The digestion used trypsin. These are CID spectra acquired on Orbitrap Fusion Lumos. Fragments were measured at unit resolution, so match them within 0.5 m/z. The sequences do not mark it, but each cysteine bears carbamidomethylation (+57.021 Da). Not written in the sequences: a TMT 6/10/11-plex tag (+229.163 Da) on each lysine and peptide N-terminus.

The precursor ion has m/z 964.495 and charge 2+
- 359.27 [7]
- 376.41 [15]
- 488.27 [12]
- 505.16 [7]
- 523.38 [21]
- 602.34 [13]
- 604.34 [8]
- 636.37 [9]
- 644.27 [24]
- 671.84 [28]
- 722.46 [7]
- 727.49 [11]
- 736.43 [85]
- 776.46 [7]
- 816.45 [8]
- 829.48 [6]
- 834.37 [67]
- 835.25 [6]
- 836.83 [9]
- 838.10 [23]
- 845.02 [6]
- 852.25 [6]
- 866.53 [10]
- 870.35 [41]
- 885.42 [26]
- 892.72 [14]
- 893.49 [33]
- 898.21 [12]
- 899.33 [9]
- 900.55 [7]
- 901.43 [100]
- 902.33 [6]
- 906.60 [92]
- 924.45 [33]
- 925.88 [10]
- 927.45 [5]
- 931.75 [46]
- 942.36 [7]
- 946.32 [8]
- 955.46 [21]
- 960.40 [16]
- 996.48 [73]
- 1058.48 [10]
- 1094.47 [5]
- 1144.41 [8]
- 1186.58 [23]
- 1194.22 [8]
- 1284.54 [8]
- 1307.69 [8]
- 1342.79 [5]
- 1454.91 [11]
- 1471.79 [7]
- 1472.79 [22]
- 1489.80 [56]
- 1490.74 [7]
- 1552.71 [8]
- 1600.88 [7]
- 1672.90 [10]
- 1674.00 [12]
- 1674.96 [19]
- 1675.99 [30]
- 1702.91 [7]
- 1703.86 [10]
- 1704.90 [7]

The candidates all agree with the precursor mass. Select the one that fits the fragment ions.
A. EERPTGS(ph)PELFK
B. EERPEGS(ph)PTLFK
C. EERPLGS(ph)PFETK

B

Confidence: confident
Assignments: y1 376.41; b2 488.27; y2-H2O 505.16; y2 523.38; y3 636.37; b3 644.27; y10-H3PO4^2 671.84; y11-H3PO4^2 736.43; y11-H2O^2 776.46; y5-H2O 816.45; y5 834.37; y5 iso1 835.25; b5-H2O 852.25; b5 870.35; b6 927.45; precursor-H2O^2 955.46; y7-H3PO4 960.40; b7-H3PO4 996.48; y7 1058.48; b7 1094.47; y9-H3PO4 1186.58; y9 1284.54; b10-H3PO4 1307.69; y10-H3PO4 1342.79; b11-H3PO4 1454.91; y11-H3PO4 1471.79